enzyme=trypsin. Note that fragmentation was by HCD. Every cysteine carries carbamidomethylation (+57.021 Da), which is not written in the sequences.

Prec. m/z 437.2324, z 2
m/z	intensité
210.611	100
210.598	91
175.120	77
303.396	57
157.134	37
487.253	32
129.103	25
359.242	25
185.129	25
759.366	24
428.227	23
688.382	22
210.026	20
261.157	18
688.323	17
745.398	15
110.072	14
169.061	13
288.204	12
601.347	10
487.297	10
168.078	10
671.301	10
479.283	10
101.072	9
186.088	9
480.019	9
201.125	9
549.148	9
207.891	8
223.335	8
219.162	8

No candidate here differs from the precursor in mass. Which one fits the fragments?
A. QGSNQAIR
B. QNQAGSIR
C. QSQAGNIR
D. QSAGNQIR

QGSNQAIR (A). A count of matched b and y ions gives 8 for A, 3 for B, 3 for C and 3 for D.

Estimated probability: 0.99
Peak identities: 101.072 (a1), 168.078 (b2-H2O), 169.061 (b2-NH3), 175.120 (y1), 186.088 (b2), 288.204 (y2), 359.242 (y3), 428.227 (parent-H2O^2), 487.297 (y4), 601.347 (y5), 688.382 (y6), 745.398 (y7)